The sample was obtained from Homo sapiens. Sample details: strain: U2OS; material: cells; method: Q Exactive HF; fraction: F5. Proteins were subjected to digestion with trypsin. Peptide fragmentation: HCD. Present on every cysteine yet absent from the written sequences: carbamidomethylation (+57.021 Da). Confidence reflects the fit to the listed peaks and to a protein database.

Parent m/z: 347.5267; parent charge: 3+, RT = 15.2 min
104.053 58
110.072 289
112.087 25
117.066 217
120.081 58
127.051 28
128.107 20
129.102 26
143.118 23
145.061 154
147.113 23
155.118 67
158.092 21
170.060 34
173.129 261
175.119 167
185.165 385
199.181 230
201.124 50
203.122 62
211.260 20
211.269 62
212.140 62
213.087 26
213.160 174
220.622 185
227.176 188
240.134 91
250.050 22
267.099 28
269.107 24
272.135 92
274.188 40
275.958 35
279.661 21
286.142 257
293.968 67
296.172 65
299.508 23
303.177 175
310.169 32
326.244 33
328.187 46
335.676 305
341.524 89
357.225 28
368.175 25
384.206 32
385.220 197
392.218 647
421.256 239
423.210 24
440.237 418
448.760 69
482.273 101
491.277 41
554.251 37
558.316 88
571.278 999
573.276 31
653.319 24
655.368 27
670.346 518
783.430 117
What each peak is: 175.12 is y1 +R; 303.18 is y2 +Q; 440.24 is y3 +H; 220.62 is y3²⁺; 571.28 is y4 +M; 286.14 is y4²⁺; 670.35 is y5 +V; 335.68 is y5²⁺; 783.43 is y6 +L; 392.22 is y6²⁺; 448.76 is y7²⁺ +I; 299.51 is y7³⁺; 145.06 is b2 +GS; 158.09 is y1-NH3; 423.21 is y3-NH3; 554.25 is y4-NH3; 653.32 is y5-NH3; 127.05 is b2-H2O; 240.13 is b3-H2O; 117.07 is a2; 341.52 is precursor-H2O³⁺; 173.13 is int(SI-CO); 185.17 is int(LV-CO); 199.18 is int(IL-CO); 201.12 is int(SI); 213.16 is int(LV); 227.18 is int(IL); 269.11 is int(MH); 326.24 is int(ILV); 368.18 is int(VMH); 104.05 is Imm-M; 110.07 is Imm-H; 112.09 is Imm-R-NH3
Ranked matches:
#1 GSILVMHQR: 99%
Mods: none
Error: -1.4 ppm
Explained intensity: 79%
Residues the ladder does not order: G1-S2